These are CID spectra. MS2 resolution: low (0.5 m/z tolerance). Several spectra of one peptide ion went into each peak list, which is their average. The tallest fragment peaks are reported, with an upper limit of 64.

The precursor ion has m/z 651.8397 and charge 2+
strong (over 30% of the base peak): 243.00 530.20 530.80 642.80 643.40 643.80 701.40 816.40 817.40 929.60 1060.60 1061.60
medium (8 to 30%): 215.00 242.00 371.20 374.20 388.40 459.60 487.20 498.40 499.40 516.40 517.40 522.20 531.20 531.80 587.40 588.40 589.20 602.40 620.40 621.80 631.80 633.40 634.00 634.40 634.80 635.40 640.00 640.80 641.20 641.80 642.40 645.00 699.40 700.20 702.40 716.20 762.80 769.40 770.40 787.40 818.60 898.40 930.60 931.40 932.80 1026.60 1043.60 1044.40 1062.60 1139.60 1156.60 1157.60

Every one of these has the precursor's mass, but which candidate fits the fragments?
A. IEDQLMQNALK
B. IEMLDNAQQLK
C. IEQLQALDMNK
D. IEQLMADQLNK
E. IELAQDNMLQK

It's B: IEMLDNAQQLK.

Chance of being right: 99%
Annotated peaks: 243.00: b2; 374.20: b3; 388.40: y3; 487.20: b4; 498.40: y4-H2O; 516.40: y4; 530.80: y9^2; 587.40: y5; 588.40: y5 M+1; 602.40: b5; 642.80: p-H2O^2; 643.80: p-NH3^2; 699.40: b6-NH3; 701.40: y6; 702.40: y6 M+1; 769.40: b7-H2O; 770.40: b7-NH3; 787.40: b7; 816.40: y7; 817.40: y7 M+1; 898.40: b8-NH3; 929.60: y8; 930.60: y8 M+1; 1043.60: b9 or y9-NH3; 1060.60: y9; 1061.60: y9 M+1; 1139.60: b10-NH3; 1156.60: b10; 1157.60: b10 M+1